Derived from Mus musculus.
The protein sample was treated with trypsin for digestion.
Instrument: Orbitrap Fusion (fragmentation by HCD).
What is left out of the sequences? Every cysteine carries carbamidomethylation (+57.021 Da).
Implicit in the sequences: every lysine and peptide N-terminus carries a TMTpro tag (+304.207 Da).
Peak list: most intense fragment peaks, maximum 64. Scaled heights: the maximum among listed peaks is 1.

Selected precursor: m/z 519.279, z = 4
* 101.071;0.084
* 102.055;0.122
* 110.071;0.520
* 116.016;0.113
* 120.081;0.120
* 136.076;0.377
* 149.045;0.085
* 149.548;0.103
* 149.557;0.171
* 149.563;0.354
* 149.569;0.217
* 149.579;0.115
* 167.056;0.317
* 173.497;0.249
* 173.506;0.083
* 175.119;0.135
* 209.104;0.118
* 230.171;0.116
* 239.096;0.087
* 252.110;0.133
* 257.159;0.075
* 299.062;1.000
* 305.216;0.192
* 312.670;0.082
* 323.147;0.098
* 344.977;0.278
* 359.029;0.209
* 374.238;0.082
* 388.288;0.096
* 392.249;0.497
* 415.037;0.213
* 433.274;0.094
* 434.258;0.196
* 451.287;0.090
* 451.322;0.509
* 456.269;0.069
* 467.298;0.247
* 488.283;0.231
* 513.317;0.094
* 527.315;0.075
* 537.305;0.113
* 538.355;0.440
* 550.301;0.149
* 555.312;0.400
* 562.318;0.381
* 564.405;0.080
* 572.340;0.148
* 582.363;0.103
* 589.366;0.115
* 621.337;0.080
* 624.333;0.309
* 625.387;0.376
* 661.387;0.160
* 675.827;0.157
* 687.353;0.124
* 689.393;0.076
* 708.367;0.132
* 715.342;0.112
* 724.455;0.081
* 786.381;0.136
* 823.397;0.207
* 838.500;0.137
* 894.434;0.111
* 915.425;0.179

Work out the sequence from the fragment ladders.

The precursor ion at m/z 519.279 carries charge 4+, so its neutral mass is 2073.087 Da.

y series, C-terminal residue first, counted from water plus a proton (19.018):
y1 451.322: +432.304 = K(+304.21)
y2 538.355: +87.033 = S
y3 625.387: +87.032 = S
y4 724.455: +99.068 = V
y5 838.500: +114.045 = N
Going from the last y ion to the whole peptide (MH+): 1235.59 = a stretch of undetermined residues

b series, reading in from the N-terminus, initial value a proton (1.007):
b1 392.249: +391.242 = S with the terminal +304.21
b2 555.312: +163.063 = Y
b3 715.342: +160.030 = C(+57.02)
b4 786.381: +71.039 = A
b5 915.425: +129.044 = E

b 915.425 plus y 838.500 differs from the neutral mass plus two protons by 321.18 = a stretch of undetermined residues

That gives SYCAE<321.18>NVSSK; these steps do not settle the rest.

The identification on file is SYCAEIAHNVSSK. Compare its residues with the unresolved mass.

IAH weighs 321.180, for the gap of 321.18.
Its calculated mass is 2073.081 Da, and the precursor gives 2073.087.

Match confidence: 99%
Peak assignments: E immonium 102.06, H immonium 110.07, Y immonium 136.08, tag ion 305.22, internal-AHN 323.15, b1 392.25, y1 451.32, y6^2+ 488.28, a2 527.32, b2-H2O 537.31, y2 538.36, b2 555.31, y3 625.39, b9^2+ 675.83, a3 687.35, b3 715.34, y4 724.46, b4 786.38, y5 838.50, b5 915.43